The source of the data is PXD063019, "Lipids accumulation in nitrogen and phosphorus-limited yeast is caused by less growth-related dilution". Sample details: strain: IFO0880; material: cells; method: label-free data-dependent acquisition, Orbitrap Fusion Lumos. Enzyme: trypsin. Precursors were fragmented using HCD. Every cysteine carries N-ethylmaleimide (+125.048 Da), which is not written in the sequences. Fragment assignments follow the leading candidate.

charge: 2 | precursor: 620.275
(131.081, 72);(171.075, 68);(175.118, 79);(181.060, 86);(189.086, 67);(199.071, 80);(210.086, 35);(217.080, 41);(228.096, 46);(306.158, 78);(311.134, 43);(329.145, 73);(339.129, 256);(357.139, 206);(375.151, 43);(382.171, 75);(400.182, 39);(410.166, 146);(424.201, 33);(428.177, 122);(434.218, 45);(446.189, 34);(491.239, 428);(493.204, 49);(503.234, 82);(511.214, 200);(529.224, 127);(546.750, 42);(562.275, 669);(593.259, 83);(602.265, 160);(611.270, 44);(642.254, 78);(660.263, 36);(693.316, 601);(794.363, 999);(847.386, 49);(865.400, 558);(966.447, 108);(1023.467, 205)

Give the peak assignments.
y1	175.118
y2	306.158
y3	434.218
y4	491.239
y5	562.275
y6	693.316
y7	794.363
y8	865.400
y9	966.447
y10	1023.467
b2	217.080
b4	375.151
b5	446.189
y8-H2O	847.386
y8-H2O++	424.201
y10-H2O++	503.234
y11-H2O++	546.750
b2-H2O	199.071
b4-H2O	357.139
b5-H2O	428.177
b6-H2O	529.224
b7-H2O	660.263
a2	189.086
p-H2O++	611.270

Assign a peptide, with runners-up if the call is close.
  ESGTATMAGQMR (near certain)

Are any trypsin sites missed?
None were missed.

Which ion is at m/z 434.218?
The ion at m/z 434.218 is y3, corresponding to the last 3 residues (QMR), charge 1+.

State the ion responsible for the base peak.
The identity of the m/z 794.363 peak is y7: the last 7 residues (TMAGQMR), charge 1+.